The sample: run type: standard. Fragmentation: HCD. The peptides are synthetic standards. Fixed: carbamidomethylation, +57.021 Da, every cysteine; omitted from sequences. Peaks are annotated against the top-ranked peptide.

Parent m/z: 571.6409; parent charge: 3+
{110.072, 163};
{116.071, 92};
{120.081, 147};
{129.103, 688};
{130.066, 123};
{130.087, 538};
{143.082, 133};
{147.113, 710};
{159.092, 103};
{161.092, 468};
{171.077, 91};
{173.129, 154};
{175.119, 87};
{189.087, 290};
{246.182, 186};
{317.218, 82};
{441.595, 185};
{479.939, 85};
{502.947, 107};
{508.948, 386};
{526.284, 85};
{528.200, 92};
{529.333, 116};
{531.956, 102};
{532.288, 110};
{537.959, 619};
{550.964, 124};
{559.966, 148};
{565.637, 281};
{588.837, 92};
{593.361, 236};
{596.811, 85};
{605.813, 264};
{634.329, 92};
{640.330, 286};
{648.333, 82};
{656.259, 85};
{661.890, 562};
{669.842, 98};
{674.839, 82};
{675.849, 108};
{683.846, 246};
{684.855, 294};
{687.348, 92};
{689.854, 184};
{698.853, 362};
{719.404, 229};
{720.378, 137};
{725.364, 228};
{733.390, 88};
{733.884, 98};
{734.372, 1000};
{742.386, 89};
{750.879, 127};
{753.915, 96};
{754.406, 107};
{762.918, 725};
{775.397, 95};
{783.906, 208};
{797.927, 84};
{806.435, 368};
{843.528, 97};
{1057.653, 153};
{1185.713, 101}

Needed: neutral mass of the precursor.
The neutral mass is 1711.901 Da, from (m/z − 1.00728) × 3.

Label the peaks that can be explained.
{"147.113": "y1+ +K", "246.182": "y2+ +V", "317.218": "y3+ +A", "843.528": "y7+", "1057.653": "y9+ +TI", "529.333": "y9++", "1185.713": "y10+ +Q", "593.361": "y10++", "661.890": "y11++ +H", "719.404": "y12++ +D", "479.939": "y12+++", "762.918": "y13++ +S", "508.948": "y13+++", "806.435": "y14++ +S", "537.959": "y14+++", "189.087": "b2+ +TS", "656.259": "b6+", "605.813": "b11++", "698.853": "b12++ +W", "734.372": "b13++ +A", "783.906": "b14++ +V", "129.103": "y1-H2O+", "130.087": "y1-NH3+", "753.915": "y13-H2O++", "754.406": "y13-NH3++", "797.927": "y14-NH3++", "171.077": "b2-H2O+", "596.811": "b11-H2O++", "689.854": "b12-H2O++", "725.364": "b13-H2O++", "775.397": "b14-NH3++", "161.092": "a2+", "565.637": "p-H2O+++", "110.072": "H immonium", "159.092": "W immonium"}

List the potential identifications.
TSSDHQTILRAWAVK (confidence 99%)